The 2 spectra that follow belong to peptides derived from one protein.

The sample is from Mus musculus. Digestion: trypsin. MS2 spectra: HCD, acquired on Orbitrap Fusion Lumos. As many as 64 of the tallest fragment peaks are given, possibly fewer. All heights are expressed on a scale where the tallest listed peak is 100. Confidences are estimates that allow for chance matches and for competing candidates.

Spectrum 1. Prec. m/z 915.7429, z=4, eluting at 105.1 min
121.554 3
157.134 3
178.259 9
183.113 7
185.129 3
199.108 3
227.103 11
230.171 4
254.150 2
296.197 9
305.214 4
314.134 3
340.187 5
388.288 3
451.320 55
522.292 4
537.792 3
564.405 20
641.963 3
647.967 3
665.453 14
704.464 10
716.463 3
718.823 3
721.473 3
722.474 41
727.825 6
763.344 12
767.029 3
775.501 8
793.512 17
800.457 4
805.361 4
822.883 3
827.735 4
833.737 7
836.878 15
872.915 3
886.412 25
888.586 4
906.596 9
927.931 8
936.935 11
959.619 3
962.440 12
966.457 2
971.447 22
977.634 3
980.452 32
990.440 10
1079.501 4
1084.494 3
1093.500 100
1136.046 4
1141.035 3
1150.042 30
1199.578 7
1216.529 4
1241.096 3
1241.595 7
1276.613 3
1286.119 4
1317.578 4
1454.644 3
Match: NFTGRNDANPETHAFVTSPEIVTALAIAGTLK(+304.21) (0.99)
Explained peaks:
157.134 → internal AL-28
185.129 → internal AL
199.108 → internal PE-28
227.103 → internal PE
305.214 → tag ion
314.134 → internal SPE
340.187 → internal PEI
451.320 → y_1
564.405 → y_2
665.453 → y_3
704.464 → y_4-18
718.823 → b_13-18^2
722.474 → y_4
727.825 → b_13^2
763.344 → b_14^2
767.029 → b_21^3
775.501 → y_5-18
793.512 → y_5
805.361 → b_7
833.737 → b_23^3
836.878 → b_15^2
886.412 → b_16^2
888.586 → y_6-18
906.596 → y_6
927.931 → b_17-18^2
936.935 → b_17^2
959.619 → y_7-18
962.440 → a_9
971.447 → b_18-18^2
977.634 → y_7
980.452 → b_18^2
990.440 → b_9
1084.494 → b_20-18^2
1093.500 → b_20^2
1141.035 → b_21-18^2
1150.042 → b_21^2
1199.578 → b_22^2
1216.529 → b_11
1241.096 → b_23-18^2
1241.595 → b_23-17^2
1276.613 → b_24-18^2
1317.578 → b_12
1454.644 → b_13

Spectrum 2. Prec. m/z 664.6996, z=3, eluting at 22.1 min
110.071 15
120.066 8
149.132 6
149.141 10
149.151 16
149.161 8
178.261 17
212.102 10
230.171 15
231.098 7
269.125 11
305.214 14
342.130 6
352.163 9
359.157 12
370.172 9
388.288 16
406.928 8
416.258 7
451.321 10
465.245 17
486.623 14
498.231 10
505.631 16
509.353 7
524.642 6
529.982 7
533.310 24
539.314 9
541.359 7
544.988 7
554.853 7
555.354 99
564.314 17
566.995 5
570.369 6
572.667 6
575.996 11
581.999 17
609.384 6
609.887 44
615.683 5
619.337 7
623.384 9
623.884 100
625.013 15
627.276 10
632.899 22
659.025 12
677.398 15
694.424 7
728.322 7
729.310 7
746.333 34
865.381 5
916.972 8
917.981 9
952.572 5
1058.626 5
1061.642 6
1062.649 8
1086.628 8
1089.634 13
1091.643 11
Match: (+304.21)-C(+57.02)VIK(+304.21)HPNGTQET (0.99)
Explained peaks:
110.071 → Imm-H
120.066 → y_1
212.102 → internal PN
231.098 → y_2-18
269.125 → internal PNG
305.214 → tag ion
359.157 → y_3-18
370.172 → internal PNGT
465.245 → b_1
498.231 → internal PNGTQ
555.354 → b_4^2
564.314 → b_2
570.369 → internal K(+304.21)H
623.884 → b_5^2
627.276 → internal PNGTQE
659.025 → precursor-17^3
677.398 → b_3
728.322 → y_7-18
729.310 → y_7-17
746.333 → y_7
865.381 → y_8-18

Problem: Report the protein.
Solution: Aconitate hydratase, mitochondrial (Aco2, Q99KI0).

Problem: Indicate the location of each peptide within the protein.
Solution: NFTGRNDANPETHAFVTSPEIVTALAIAGTLK (475-506), CVIKHPNGTQET (740-751).

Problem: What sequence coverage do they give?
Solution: covered=44; length=780 residues; coverage=6%